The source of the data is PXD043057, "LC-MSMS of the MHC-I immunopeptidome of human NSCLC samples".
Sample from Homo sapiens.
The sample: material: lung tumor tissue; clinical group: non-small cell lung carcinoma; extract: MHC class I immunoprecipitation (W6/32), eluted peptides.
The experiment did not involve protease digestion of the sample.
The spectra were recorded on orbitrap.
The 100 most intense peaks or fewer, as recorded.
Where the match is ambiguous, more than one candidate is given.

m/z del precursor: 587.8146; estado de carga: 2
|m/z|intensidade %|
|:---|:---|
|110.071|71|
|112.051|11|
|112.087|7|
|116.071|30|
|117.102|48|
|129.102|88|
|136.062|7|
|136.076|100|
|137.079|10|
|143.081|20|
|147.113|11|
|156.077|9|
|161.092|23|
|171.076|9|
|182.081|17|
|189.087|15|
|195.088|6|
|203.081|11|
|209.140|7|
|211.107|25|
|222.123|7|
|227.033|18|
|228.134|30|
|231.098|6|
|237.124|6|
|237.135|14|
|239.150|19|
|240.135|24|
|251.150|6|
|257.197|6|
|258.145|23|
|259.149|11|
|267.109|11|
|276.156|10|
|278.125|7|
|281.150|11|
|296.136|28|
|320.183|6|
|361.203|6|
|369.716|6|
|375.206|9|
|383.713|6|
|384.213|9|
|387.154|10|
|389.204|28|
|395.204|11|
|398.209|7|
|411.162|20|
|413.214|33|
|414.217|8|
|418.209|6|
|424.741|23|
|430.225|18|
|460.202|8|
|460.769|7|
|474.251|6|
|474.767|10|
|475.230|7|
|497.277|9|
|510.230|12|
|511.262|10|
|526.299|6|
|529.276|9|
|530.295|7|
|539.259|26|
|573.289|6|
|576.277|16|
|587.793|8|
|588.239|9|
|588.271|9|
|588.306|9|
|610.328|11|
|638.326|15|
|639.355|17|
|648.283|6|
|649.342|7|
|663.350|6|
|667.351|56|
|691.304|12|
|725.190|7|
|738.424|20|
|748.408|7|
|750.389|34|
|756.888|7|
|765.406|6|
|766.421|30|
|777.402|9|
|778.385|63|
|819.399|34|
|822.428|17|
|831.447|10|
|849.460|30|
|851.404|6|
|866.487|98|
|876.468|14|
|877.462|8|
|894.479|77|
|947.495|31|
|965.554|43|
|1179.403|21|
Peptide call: VQKKDTGHVY
Confidence: 0.99
Other contenders: none
Mods: none; Chemical formula: C52H83N15O16; Precursor error: +0.4 ppm; Intensity explained: 35%; Bond coverage: 8 of 9; Protein match: Serine/threonine-protein kinase 38 (STK38, Q15208); Organism: Homo sapiens; Order not shown by the fragments: V1-Q2
Fragment ions:
110.071: imm H
136.076: imm Y
137.079: imm Y 13C
182.081: y(1)
211.107: b(2)-NH3
228.134: b(2)
278.125: int TGH-H2O
281.150: y(2)
296.136: int TGH
395.204: int TGHV
411.162: int DTGH
418.209: y(3)
474.251: y(8)^2
475.230: y(4)
497.277: b(9)^2
529.276: y(9)-H2O^2
576.277: y(5)
691.304: y(6)
819.399: y(7)
866.487: a(8)
876.468: b(8)-H2O
894.479: b(8)
947.495: y(8)